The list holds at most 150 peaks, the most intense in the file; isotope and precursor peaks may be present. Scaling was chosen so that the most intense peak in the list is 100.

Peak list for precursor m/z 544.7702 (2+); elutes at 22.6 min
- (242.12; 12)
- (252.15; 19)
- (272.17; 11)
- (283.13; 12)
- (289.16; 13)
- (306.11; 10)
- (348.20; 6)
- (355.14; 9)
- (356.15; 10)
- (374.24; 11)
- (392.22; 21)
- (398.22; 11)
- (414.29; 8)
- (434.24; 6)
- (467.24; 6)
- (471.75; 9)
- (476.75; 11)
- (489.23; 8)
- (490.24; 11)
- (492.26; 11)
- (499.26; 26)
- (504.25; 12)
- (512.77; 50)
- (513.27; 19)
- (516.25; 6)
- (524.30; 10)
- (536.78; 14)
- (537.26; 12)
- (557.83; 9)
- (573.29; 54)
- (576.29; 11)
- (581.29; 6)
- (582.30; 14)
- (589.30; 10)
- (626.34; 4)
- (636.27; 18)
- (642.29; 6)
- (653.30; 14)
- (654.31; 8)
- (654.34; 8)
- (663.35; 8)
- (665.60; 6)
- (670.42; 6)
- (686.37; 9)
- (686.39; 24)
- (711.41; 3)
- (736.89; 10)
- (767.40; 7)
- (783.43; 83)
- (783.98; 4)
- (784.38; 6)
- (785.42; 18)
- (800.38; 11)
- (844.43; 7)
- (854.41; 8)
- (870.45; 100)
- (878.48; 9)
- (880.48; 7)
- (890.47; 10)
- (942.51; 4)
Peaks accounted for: 289.16 y3, 573.29 y5, 686.37 y6, 783.43 y7, 392.22 y7^2+, 870.45 y8, 306.11 b3, 516.25 b5, 653.30 b6, 800.38 b7, 242.12 b3-CH4SO, 512.77 precursor-CH4SO^2+, 348.20 internal PLH, 513.27 precursor-CH4SO^2+ iso1
Assignment: M(ox)ASPLHFGGR
Probability: 0.99
Mods: oxidation on M1
Elemental formula: C47H73N15O13S
Theoretical neutral mass: 1087.5233 Da
Share of listed intensity explained: 47%
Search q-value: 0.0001
From protein: Glucose / sorbosone dehydrogenase (CCNA_01575, A0A0H3C7S1)
Protein positions: 178-187

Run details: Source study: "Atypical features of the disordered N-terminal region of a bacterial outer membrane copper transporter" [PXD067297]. Sampled organism(s): Caulobacter vibrioides NA1000. Sample details: strain: NA1000; medium: PYE. Cleaved with trypsin. Instrument used: timsTOF Pro.